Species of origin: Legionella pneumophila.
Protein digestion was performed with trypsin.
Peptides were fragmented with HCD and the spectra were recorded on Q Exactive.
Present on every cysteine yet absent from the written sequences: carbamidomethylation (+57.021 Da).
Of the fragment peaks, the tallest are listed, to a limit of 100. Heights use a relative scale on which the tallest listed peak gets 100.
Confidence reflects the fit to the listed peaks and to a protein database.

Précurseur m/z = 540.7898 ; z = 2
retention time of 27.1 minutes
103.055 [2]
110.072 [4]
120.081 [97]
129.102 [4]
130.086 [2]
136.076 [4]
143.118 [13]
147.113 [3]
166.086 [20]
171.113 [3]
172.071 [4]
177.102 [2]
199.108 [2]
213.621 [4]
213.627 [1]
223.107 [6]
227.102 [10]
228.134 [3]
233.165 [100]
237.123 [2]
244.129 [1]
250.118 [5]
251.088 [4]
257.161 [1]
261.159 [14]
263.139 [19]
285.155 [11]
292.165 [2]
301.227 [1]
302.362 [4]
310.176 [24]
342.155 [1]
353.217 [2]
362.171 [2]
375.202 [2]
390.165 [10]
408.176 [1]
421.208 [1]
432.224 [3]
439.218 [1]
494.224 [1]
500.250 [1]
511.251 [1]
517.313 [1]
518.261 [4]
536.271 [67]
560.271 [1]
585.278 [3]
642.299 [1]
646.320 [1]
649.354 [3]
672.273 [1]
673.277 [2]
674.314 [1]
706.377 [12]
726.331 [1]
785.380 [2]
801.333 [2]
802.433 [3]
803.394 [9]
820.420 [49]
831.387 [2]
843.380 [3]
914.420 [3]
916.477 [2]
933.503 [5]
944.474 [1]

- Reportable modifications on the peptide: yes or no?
  Modifications to report: none.

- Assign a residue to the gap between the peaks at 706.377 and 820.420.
  For a gap of 114.043, the match is asparagine (N), with residue mass 114.043.

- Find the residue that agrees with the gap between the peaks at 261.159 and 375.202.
  gap=114.043; residue=asparagine (N); residue mass=114.043

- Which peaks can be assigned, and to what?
  147.11 -> y1+ +K; 310.18 -> y2+ +Y; 439.22 -> y3+ +E; 536.27 -> y4+ +P; 649.35 -> y5+ +L; 706.38 -> y6+ +G; 820.42 -> y7+ +N; 933.50 -> y8+ +I; 261.16 -> b2+ +FI; 375.20 -> b3+ +N; 432.22 -> b4+ +G; 129.10 -> y1-H2O+; 130.09 -> y1-NH3+; 292.17 -> y2-H2O+; 421.21 -> y3-H2O+; 518.26 -> y4-H2O+; 803.39 -> y7-NH3+; 916.48 -> y8-NH3+; 233.17 -> a2+; 143.12 -> internal GL-CO; 171.11 -> internal GL; 172.07 -> internal NG; 199.11 -> internal PE-CO; 227.10 -> internal PE; 228.13 -> internal IN; 285.16 -> internal ING; 390.17 -> internal PEY; 120.08 -> imm F; 136.08 -> imm Y

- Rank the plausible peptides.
  1. FINGLPEYK, probability 0.99

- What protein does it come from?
  Putative copper efflux ATPase (copA2, Q8RNQ3), residues 709 to 717 (other genes whose proteins hold it: 3).

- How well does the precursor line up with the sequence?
  Since the calculated m/z is 540.7898, the error works out to -0.1 ppm.

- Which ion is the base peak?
  m/z 233.165 is a2+: the first 2 residues (FI), charge 1+, minus CO.